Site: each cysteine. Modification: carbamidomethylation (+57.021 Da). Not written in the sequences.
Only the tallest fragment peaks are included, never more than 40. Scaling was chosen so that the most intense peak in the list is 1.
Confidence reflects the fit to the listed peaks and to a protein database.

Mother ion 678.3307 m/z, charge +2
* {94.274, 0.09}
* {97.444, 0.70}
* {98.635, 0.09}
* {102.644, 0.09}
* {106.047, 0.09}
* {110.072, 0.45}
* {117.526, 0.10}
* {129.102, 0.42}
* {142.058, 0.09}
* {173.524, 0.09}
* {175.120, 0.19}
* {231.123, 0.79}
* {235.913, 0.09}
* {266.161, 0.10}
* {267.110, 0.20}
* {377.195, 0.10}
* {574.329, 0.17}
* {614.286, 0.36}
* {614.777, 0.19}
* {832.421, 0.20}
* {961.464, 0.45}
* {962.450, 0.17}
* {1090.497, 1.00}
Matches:
1. KHEEEEAKAER (almost certain)
Formula: C55H90N18O22 | Mass error: -0.6 ppm | Bond coverage: 6 of 10 | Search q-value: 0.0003 | Species: Mus musculus | Order taken from the database: A7-E10
Peak labels: 110.072 H immonium, 175.120 y1, 266.161 b2, 267.110 int(HE), 377.195 b3-H2O, 574.329 y5, 614.286 y10^2, 832.421 y7, 961.464 y8, 1090.497 y9

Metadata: The sample derives from Mus musculus. Conditions of this sample: material: whole brain lysate immunoprecipitate; treatment: anti-Gαo IP, GDP; dose: 100 µM nucleotide; extract: gel plug in-gel tryptic digest. Digestion of the proteins employed trypsin. Setup: Q Exactive Plus, HCD.